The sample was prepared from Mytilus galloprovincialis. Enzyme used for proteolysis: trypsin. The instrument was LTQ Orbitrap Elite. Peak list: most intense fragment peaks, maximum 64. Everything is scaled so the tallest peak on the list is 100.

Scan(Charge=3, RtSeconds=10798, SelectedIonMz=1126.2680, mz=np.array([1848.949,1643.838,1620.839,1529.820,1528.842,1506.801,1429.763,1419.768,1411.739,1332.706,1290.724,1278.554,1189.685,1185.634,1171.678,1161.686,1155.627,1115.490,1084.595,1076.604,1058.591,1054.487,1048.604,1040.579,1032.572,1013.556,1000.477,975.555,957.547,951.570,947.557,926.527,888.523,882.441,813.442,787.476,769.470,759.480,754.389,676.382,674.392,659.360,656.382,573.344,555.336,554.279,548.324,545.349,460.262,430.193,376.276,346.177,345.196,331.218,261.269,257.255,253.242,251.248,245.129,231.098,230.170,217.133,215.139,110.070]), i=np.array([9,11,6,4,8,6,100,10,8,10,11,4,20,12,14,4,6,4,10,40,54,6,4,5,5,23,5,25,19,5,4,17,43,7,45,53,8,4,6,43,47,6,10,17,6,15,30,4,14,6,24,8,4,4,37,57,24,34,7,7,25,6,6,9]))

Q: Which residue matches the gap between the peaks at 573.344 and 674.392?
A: Difference 101.048, in line with threonine (T) (residue mass 101.048).

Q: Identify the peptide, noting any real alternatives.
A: [+229.1629]-TELTLTSTITESNLDVPFTASLHQGDK[+229.1629]
Estimated confidence: 0.99

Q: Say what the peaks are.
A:
110.070: imm(H)
215.139: internal LT
217.133: internal PF-CO
230.170: cleaved tag
231.098: internal TE
245.129: internal PF
331.218: b1
346.177: internal PFT
376.276: y1
430.193: internal SNLD
460.262: b2
545.349: a3
548.324: y3
555.336: b3-H2O
573.344: b3
656.382: b4-H2O
659.360: y4-NH3
674.392: b4
676.382: y4
759.480: a5
769.470: b5-H2O
787.476: b5
813.442: y5
888.523: b6
926.527: y6
947.557: a7
957.547: b7-H2O
975.555: b7
1013.556: y7
1048.604: a8
1058.591: b8-H2O
1076.604: b8
1084.595: y8
1161.686: a9
1171.678: b9-H2O
1185.634: y9
1189.685: b9
1290.724: b10
1332.706: y10
1411.739: y11-H2O
1419.768: b11
1429.763: y11
1506.801: b12
1528.842: y12
1620.839: b13
1848.949: b15

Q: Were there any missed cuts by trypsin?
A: No site was missed.